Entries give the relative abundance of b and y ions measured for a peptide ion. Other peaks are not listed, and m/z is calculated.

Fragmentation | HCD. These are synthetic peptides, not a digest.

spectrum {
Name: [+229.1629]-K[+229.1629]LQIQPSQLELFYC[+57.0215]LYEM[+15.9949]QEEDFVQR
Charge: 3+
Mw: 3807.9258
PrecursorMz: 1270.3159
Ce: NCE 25
175.119/15 <y1+>
303.178/31 <y2+>
402.246/23 <y3+>
471.331/6 <b4++>
535.360/21 <b5++>
549.314/23 <y4+>
583.887/2 <b6++>
587.428/3 <b1+>
627.403/4 <b7++>
664.341/19 <y5+>
691.432/20 <b8++>
700.512/1 <b2+>
745.317/2 <y11++>
747.974/26 <b9++>
793.384/18 <y6+>
801.859/3 <y12++>
812.495/55 <b10++>
828.571/3 <b3+>
869.037/87 <b11++>
881.874/10 <y13++>
922.427/19 <y7+>
941.655/8 <b4+>
942.572/100 <b12++>
963.406/12 <y14++>
1024.103/64 <b13++>
1036.940/6 <y15++>
1050.485/19 <y8+>
1069.713/31 <b5+>
1093.482/4 <y16++>
1104.119/46 <b14++>
1158.003/1 <y17++>
1160.661/66 <b15++>
1197.521/29 <y9+>
1242.192/50 <b16++>
1253.798/3 <b7+>
1306.714/35 <b17++>
1326.563/40 <y10+>
1370.617/14 <y21++>
1380.231/18 <b18++>
1434.646/2 <y22++>
1444.260/14 <b19++>
1489.626/37 <y11+>
1494.941/4 <b9+>
1508.782/15 <b20++>
1573.303/10 <b21++>
1602.710/14 <y12+>
1623.983/5 <b10+>
1630.817/10 <b22++>
1704.351/9 <b23++>
1737.068/6 <b11+>
1753.885/13 <b24++>
1762.741/16 <y13+>
1817.914/5 <b25++>
1884.136/5 <b12+>
1925.804/9 <y14+>
}

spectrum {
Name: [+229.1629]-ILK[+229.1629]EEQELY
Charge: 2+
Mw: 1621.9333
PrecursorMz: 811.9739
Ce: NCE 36
182.081/7 <y1+>
295.165/4 <y2+>
343.254/40 <b1+>
456.338/18 <b2+>
471.823/23 <b4++>
536.344/54 <b5++>
600.374/58 <b6++>
664.895/100 <b7++>
721.437/21 <b8++>
813.596/3 <b3+>
942.639/3 <b4+>
1071.681/5 <b5+>
1167.609/5 <y7+>
1199.740/3 <b6+>
1280.694/8 <y8+>
1328.783/2 <b7+>
}

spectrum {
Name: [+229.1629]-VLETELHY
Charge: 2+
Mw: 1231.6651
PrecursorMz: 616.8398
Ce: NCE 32
319.140/42 <y2+>
329.239/8 <b1+>
432.224/6 <y3+>
442.323/6 <b2+>
526.303/15 <b7++>
571.365/14 <b3+>
662.314/1 <y5+>
672.413/14 <b4+>
801.456/100 <b5+>
904.441/1 <y7+>
914.540/74 <b6+>
}

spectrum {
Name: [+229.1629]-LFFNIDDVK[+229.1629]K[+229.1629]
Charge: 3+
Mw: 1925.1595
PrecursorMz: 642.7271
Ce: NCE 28
343.254/14 <b1+>
367.270/4 <y2++>
376.276/6 <y1+>
416.805/100 <y3++>
474.318/61 <y4++>
490.323/5 <b2+>
531.832/5 <y5++>
588.374/2 <y6++>
637.391/10 <b3+>
645.395/3 <y7++>
718.929/5 <y8++>
751.434/1 <b4+>
775.953/3 <b9++>
792.464/10 <y9++>
979.545/7 <b6+>
1094.572/7 <b7+>
}

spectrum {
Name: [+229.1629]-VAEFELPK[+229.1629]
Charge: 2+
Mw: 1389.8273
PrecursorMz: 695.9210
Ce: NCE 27
329.239/37 <b1+>
376.276/13 <y1+>
400.276/19 <b2+>
473.328/100 <y2+>
529.318/36 <b3+>
586.413/34 <y3+>
676.387/18 <b4+>
715.455/19 <y4+>
805.429/34 <b5+>
862.524/26 <y5+>
918.513/72 <b6+>
991.566/18 <y6+>
1062.603/53 <y7+>
}

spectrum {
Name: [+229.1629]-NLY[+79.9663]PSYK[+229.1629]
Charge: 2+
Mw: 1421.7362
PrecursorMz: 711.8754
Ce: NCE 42
344.213/100 <b1+>
376.276/46 <y1+>
457.297/72 <b2+>
539.339/21 <y2+>
626.371/15 <y3+>
700.327/42 <b3+>
723.424/84 <y4+>
966.453/8 <y5+>
1079.538/3 <y6+>
}

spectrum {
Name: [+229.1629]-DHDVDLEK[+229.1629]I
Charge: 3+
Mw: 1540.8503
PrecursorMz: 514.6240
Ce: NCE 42
132.102/2 <y1+>
241.632/53 <b2++>
299.145/100 <b3++>
345.197/24 <b1+>
348.679/8 <b4++>
406.193/52 <b5++>
482.256/25 <b2+>
489.360/32 <y2+>
597.283/46 <b3+>
618.402/25 <y3+>
696.351/2 <b4+>
731.486/11 <y4+>
811.378/17 <b5+>
846.513/9 <y5+>
945.582/1 <y6+>
}

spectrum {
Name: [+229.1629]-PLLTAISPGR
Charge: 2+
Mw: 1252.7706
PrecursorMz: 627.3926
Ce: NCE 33
175.119/65 <y1+>
327.223/8 <b1+>
329.193/56 <y3+>
416.225/36 <y4+>
440.307/90 <b2+>
529.309/31 <y5+>
553.391/88 <b3+>
600.346/43 <y6+>
654.439/44 <b4+>
701.394/100 <y7+>
725.476/74 <b5+>
814.478/58 <y8+>
838.560/72 <b6+>
925.592/93 <b7+>
927.562/29 <y9+>
1079.666/22 <b9+>
}

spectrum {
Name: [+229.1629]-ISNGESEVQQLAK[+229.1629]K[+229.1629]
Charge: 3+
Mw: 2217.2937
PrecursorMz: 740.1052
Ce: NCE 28
343.254/68 <b1+>
367.270/16 <y2++>
376.276/54 <y1+>
402.789/30 <y3++>
430.286/16 <b2+>
459.331/29 <y4++>
523.360/32 <y5++>
544.329/19 <b3+>
587.390/45 <y6++>
636.924/65 <y7++>
701.445/9 <y8++>
733.534/34 <y2+>
744.961/58 <y9++>
804.571/69 <y3+>
809.482/8 <y10++>
817.425/9 <b6+>
895.015/22 <y12++>
917.655/21 <y4+>
922.020/44 <b13++>
938.531/100 <y13++>
946.468/57 <b7+>
}

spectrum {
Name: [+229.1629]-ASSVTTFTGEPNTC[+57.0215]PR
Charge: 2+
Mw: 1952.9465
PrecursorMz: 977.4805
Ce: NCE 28
272.172/12 <y2+>
301.207/28 <b1+>
388.239/21 <b2+>
432.202/7 <y3+>
475.271/27 <b3+>
533.250/5 <y4+>
574.340/48 <b4+>
675.387/25 <b5+>
744.346/100 <y6+>
776.435/23 <b6+>
873.388/7 <y7+>
923.504/22 <b7+>
930.410/25 <y8+>
1024.551/23 <b8+>
1031.458/30 <y9+>
1081.573/8 <b9+>
1178.526/23 <y10+>
1210.615/76 <b10+>
1279.574/24 <y11+>
1380.621/42 <y12+>
1479.690/9 <y13+>
1566.722/9 <y14+>
1653.754/14 <y15+>
1682.789/4 <b14+>
}

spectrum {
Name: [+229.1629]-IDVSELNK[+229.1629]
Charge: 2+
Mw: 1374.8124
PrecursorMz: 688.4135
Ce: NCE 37
343.254/28 <b1+>
376.276/28 <y1+>
458.281/100 <b2+>
490.319/29 <y2+>
557.350/22 <b3+>
603.403/26 <y3+>
644.382/17 <b4+>
732.445/11 <y4+>
773.424/39 <b5+>
819.477/30 <y5+>
886.508/18 <b6+>
918.546/27 <y6+>
1000.551/11 <b7+>
1033.573/27 <y7+>
}

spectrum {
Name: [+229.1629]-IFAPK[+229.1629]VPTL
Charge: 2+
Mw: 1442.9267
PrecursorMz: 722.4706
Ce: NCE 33
233.150/1 <y2+>
330.202/11 <y3+>
343.254/40 <b1+>
429.271/1 <y4+>
442.294/2 <y6++>
490.323/23 <b2+>
508.339/23 <b5++>
557.873/100 <b6++>
561.360/34 <b3+>
606.399/3 <b7++>
656.923/25 <b8++>
786.529/2 <y5+>
883.581/35 <y6+>
954.619/12 <y7+>
1015.670/3 <b5+>
1101.687/20 <y8+>
1114.739/6 <b6+>
}

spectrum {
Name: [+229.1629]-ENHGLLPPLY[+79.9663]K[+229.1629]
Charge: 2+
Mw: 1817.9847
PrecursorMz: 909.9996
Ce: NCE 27
359.213/6 <b1+>
376.276/12 <y1+>
473.256/7 <b2+>
610.315/11 <b3+>
619.305/4 <y2+>
667.336/5 <b4+>
780.420/18 <b5+>
829.442/8 <y4+>
893.504/90 <b6+>
926.495/100 <y5+>
990.557/2 <b7+>
1039.579/6 <y6+>
1152.663/2 <y7+>
1209.685/4 <y8+>
1346.744/2 <y9+>
1443.724/2 <b10+>
1460.786/2 <y10+>
}